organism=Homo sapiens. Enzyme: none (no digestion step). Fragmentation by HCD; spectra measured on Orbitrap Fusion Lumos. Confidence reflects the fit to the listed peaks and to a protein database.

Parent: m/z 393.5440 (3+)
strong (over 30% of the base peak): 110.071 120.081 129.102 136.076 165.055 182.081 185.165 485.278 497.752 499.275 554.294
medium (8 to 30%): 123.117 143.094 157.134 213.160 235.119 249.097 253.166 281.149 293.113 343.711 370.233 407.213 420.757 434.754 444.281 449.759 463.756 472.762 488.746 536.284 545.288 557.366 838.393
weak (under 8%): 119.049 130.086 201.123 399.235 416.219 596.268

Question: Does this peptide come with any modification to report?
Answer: No, none to report.

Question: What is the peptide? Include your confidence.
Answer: ALRLEREEY
Conf.: confident, 99%

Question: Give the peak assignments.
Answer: 136.076 [imm(Y)]; 554.294 [y8++]; 499.275 [b8++]; 182.081 [y1]; 497.752 [y7++]; 545.288 [y8-H2O++]; 157.134 [a2]; 434.754 [b7++]; 488.746 [y7-H2O++]; 370.233 [b6++]; 838.393 [y6]; 293.113 [y2-H2O]; 596.268 [y4]; 399.235 [internal RLE]

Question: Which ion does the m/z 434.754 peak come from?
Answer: The peak at m/z 434.754 is the ion b7++, which here means the first 7 residues (ALRLERE), charge 2+.

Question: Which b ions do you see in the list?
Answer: b6, b7 and b8.